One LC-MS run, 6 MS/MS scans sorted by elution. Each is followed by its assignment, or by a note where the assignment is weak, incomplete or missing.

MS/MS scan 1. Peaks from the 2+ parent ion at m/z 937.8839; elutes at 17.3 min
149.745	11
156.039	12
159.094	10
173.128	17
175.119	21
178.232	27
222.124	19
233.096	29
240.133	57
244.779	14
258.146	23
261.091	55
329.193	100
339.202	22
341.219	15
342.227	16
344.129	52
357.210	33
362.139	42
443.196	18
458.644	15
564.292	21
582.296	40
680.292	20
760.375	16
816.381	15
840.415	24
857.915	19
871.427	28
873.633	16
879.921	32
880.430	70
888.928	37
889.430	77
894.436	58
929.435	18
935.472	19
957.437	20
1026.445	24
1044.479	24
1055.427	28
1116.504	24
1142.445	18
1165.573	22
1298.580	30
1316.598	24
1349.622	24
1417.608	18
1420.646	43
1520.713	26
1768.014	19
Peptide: METVSNASSSSNPSS[+79.9663]PGR
Confidence in the match: 0.65
Alternatives: METVSNASSSSNPS[+79.9663]SPGR (confidence 0.20)
The site of the modification is ambiguous.
Neutral mass: 1873.753 Da
Fragment assignments for the leading candidate:
y1	175.119
a2	233.096
b2	261.091
y3	329.193
b3-H2O	344.129
b3	362.139
b4-H2O	443.196
y6-H3PO4	582.296
y10-H3PO4	957.437
y11-H3PO4	1044.479
y10	1055.427
y11	1142.445
y14-H3PO4	1316.598

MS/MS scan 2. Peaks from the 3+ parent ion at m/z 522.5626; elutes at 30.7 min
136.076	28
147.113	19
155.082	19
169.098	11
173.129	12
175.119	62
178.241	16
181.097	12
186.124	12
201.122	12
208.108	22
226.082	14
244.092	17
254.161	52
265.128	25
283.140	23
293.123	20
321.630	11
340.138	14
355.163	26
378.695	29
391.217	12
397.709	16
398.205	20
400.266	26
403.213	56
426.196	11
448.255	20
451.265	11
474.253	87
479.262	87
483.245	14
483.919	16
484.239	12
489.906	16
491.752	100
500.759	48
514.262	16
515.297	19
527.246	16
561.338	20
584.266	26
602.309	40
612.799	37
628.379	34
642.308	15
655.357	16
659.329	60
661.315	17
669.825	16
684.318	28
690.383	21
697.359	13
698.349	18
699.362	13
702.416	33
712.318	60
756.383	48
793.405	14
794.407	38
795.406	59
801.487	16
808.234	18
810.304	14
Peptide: GWS[+79.9663]RDQPGQAPMR
Confidence in the match: 0.99
Chemical formula: C62H97N22O22PS
Theoretical neutral mass: 1564.6606 Da
Intensity explained: 31%
Neutral mass: 1564.666 Da
Residues the ladder does not order: G1-Q6, P11-M12
Fragment assignments:
y1	175.119
internal QPG	283.140
y7++	378.695
y3	403.213
y4	474.253
precursor-H3PO4+++	489.906
y5	602.309
y11-H3PO4++	612.799
y6-NH3	642.308
y6	659.329
b6-H3PO4	712.318
y7	756.383

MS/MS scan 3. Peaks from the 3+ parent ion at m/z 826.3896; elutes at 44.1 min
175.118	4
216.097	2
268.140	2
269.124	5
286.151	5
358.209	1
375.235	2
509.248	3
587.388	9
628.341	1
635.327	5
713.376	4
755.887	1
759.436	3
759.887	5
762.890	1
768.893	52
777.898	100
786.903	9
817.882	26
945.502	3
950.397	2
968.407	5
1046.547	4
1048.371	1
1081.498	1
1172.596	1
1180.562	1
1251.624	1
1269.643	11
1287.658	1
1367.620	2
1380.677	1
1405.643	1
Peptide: SQT[+79.9663]PLSTAAVSSQDTASHGAPLDR
Confidence in the match: 0.25
Alternatives: SQTPLSTAAVSSQDTAS[+79.9663]HGAPLDR (confidence 0.10); SQTPLSTAAVSS[+79.9663]QDTASHGAPLDR (confidence 0.05); SQTPLSTAAVS[+79.9663]SQDTASHGAPLDR (confidence 0.05)
The site of the modification is ambiguous.
Neutral mass: 2476.147 Da
Fragment assignments for the leading candidate:
y1	175.118
b2	216.097
y6	628.341

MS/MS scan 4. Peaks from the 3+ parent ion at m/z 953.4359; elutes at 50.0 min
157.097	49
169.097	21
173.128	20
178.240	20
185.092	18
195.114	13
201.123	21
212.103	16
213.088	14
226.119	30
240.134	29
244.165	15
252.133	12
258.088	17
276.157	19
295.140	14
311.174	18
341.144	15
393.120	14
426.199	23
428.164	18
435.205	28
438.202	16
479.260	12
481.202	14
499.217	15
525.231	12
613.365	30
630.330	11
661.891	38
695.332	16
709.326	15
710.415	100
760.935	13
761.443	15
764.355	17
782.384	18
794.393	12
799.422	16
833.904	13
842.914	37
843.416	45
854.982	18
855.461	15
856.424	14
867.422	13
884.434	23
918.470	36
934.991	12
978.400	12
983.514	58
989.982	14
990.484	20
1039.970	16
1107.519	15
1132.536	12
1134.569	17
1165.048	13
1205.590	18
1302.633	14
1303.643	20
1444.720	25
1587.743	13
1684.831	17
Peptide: SPPDQSAVPNT[+79.9663]PPSTPVKLEEGDGC[+57.0215]AK
Confidence in the match: 0.85
Chemical formula: C117H189N32O47PS
Theoretical neutral mass: 2857.2841 Da
Intensity explained: 35%
Neutral mass: 2857.286 Da
Residues the ladder does not order: S1-P2, P3-Q5, S6-T11, P13-T15, V17-D23, G24-K27
Fragment assignments:
a2	157.097
b2	185.092
y2-NH3	201.123
internal VPN	311.174
internal PDQ	341.144
internal PNT[+79.9663]	393.120
y4	435.205
y9-NH3++	481.202
internal PDQSA	499.217
b5	525.231
b8-H2O	764.355
y15++	794.393
y16-H2O++	833.904
y16++	842.914
y16++ M+1	843.416
y17-H3PO4++	884.434
y19-H3PO4++	989.982
y19-H3PO4++ M+1	990.484
y11	1205.590
y12	1302.633
y12 M+1	1303.643
y15	1587.743
y16	1684.831

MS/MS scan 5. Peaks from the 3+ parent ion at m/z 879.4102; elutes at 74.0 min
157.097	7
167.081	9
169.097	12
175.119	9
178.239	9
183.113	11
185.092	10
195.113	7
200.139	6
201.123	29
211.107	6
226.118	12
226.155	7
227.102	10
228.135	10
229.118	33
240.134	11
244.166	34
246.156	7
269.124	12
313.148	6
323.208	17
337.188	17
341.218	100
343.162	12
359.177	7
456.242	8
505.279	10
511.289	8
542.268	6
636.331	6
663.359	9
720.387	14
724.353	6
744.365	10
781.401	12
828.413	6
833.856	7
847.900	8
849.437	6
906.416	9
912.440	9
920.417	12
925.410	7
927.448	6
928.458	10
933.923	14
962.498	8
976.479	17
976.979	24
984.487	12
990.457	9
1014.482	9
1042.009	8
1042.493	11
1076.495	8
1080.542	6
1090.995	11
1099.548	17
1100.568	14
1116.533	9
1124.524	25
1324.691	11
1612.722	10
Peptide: LDLNMLSDS[+79.9663]ENPQHLELHEPPK
Confidence in the match: 0.70
Alternatives: LDLNMLS[+79.9663]DSENPQHLELHEPPK (confidence 0.15)
The site of the modification is ambiguous.
Neutral mass: 2635.209 Da
Fragment assignments for the leading candidate:
a2	201.123
b2-H2O	211.107
y2-H2O	226.155
b2	229.118
y2	244.166
y3-H2O	323.208
y3	341.218
internal DLN	343.162
internal LNM	359.177
b4	456.242
y7	849.437
y15++	925.410
y17-H3PO4++	976.479
y17-H3PO4++ M+1	976.979
y18-H3PO4++	1042.009
y18++	1090.995
y11	1324.691

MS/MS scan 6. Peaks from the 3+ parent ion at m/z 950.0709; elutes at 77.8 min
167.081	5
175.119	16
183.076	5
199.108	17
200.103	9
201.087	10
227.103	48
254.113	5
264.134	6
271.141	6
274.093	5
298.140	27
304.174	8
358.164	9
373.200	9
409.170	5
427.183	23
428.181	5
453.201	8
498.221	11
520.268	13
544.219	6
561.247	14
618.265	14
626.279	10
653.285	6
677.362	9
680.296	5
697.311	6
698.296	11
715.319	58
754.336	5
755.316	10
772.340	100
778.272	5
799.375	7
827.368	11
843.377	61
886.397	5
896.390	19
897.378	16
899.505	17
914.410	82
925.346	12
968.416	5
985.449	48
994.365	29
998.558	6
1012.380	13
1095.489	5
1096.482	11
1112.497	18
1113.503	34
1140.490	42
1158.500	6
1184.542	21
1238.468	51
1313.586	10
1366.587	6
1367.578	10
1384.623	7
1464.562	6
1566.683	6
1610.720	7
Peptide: RFS[+79.9663]FC[+57.0215]FSPEPEAEAQAAAGPGPC[+57.0215]ER
Confidence in the match: 0.99
Chemical formula: C119H175N34O42PS2
Theoretical neutral mass: 2847.1782 Da
Intensity explained: 86%
Neutral mass: 2847.191 Da
Residues the ladder does not order: R1-F2, S3-C5, P8-E9, P10-E11, P22-E24
Fragment assignments:
y1	175.119
internal EA-H2O	183.076
internal PE-CO	199.108
internal AQ	200.103
internal EA	201.087
internal PE	227.103
internal AQA	271.141
internal PEA	298.140
b2	304.174
y6++	358.164
b3-H3PO4	373.200
internal EPEA	427.183
internal PEAEA	498.221
b4-H3PO4	520.268
y4-NH3	544.219
y4	561.247
y5	618.265
internal PEAEAQ	626.279
b5-H3PO4	680.296
y6-H2O	697.311
y6-NH3	698.296
y6	715.319
y7-H2O	754.336
y7-NH3	755.316
y7	772.340
b5	778.272
b6-H3PO4	827.368
y8	843.377
y9-NH3	897.378
y9	914.410
b6	925.346
y10-NH3	968.416
y10	985.449
b7-H2O	994.365
b7	1012.380
y11-H2O	1095.489
y11-NH3	1096.482
y11	1113.503
b9-H3PO4	1140.490
y12	1184.542
b9	1238.468
y13	1313.586
b11-H3PO4	1366.587
y14	1384.623
b11	1464.562
y16	1610.720

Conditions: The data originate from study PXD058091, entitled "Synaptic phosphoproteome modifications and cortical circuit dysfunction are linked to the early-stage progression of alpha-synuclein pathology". The sample is from Mus musculus. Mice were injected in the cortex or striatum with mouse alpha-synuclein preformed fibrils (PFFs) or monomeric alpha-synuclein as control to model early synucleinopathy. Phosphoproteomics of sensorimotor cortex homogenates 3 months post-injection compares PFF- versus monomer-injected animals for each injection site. Sample details: strain: C57; material: sensorimotor cortex homogenate; treatment: alpha-synuclein preformed fibrils; time: 3 months post-injection; extract: phosphopeptide enrichment (PolyMAC). The peptides result from digestion with trypsin. Fragmentation by HCD; spectra measured on Orbitrap Fusion Lumos.